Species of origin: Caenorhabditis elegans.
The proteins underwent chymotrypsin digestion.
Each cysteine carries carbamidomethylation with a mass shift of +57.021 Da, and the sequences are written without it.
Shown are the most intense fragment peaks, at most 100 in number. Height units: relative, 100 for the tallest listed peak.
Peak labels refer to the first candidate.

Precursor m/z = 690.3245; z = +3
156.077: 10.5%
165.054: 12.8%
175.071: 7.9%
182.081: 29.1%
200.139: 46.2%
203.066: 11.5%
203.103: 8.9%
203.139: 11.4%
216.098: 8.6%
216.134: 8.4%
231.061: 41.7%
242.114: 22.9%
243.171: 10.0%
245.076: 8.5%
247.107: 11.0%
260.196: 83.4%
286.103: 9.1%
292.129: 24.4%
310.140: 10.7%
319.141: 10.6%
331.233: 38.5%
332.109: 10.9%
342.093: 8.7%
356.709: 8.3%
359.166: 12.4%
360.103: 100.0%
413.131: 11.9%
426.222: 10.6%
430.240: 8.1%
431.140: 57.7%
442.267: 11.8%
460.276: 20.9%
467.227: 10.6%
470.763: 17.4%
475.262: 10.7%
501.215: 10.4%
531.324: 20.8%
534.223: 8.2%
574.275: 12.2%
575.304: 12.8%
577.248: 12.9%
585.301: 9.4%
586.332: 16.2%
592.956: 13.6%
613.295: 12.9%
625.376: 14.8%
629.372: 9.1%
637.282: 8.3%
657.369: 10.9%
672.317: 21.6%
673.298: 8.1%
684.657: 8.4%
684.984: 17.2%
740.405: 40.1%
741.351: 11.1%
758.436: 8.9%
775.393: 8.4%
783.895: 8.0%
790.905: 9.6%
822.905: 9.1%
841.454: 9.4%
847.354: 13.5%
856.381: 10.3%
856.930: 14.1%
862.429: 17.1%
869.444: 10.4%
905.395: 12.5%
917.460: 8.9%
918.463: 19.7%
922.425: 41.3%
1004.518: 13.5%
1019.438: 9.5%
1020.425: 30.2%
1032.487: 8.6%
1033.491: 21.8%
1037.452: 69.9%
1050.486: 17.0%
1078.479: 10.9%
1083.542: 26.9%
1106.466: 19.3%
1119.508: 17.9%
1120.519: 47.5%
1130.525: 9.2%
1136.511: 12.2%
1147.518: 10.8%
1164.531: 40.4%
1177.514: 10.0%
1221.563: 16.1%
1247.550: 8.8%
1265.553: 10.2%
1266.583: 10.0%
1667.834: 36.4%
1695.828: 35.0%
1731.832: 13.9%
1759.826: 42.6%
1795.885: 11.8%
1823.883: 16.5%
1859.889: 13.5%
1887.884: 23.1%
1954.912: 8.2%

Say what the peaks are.
y1+: 182.081
y2+: 310.140
y5+: 637.282
y7+: 922.425
y8+: 1037.452
y9+: 1136.511
y10+: 1265.553
b2+: 203.066
b3+: 359.166
b5+: 586.332
b6+: 657.369
b8++: 467.227
b10++: 574.275
b15+: 1759.826
b16+: 1887.884
y2-H2O+: 292.129
y7-NH3+: 905.395
y8-H2O+: 1019.438
y8-NH3+: 1020.425
y9-NH3+: 1119.508
y10-H2O+: 1247.550
b7-CH4SO+: 740.405
b8-CH4SO+: 869.444
b10-CH4SO+: 1083.542
b10-NH3+: 1130.525
b15-CH4SO+: 1695.828
b16-CH4SO+: 1823.883
a2+: 175.071
a6+: 629.372
a15+: 1731.832
a16+: 1859.889
p-NH3+++: 684.657

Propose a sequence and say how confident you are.
1. DSRVKAM(+15.99)EVDERPTEQY (confident, 99%)

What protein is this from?
26S protease regulatory subunit 6A (rpt-5, O76371), residues 160 to 176.

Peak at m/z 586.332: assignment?
m/z 586.332 is b5+: the first 5 residues (DSRVK), charge 1+.

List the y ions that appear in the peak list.
y1, y2, y5, y7, y8, y9 and y10.

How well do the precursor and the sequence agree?
Calculation gives m/z 690.3250, hence an error of -0.7 ppm.